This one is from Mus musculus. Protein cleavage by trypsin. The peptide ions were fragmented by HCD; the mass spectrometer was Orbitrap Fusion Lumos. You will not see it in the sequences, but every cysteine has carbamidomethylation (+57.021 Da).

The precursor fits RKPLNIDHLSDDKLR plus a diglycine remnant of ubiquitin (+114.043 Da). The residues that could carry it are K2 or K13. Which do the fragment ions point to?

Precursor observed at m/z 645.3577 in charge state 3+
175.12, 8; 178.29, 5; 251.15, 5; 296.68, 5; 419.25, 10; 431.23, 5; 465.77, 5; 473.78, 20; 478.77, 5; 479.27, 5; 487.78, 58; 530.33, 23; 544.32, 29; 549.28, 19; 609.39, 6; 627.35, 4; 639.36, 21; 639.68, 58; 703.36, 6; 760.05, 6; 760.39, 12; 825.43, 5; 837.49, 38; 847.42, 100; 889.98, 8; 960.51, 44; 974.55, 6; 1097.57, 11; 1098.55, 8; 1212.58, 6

It is K13, and not K2, that fits b8²⁺ at 487.78, y6 at 847.42 and y7 at 960.51. Localized to K13: RKPLNIDHLSDDK(+114.04)LR.

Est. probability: 0.99
Peak annotations: {"y1": 175.12, "y5": 760.39, "y6": 847.42, "y7": 960.51, "y8": 1097.57, "y8²⁺": 549.28, "y9": 1212.58, "y13²⁺": 825.43, "b5": 609.39, "b7": 837.49, "b7²⁺": 419.25, "b8": 974.55, "b8²⁺": 487.78, "b9²⁺": 544.32, "y4-H2O": 627.35, "b5-NH3²⁺": 296.68, "b8-H2O²⁺": 478.77, "b8-NH3²⁺": 479.27, "p-H2O³⁺": 639.36, "p-NH3³⁺": 639.68, "internal HL": 251.15}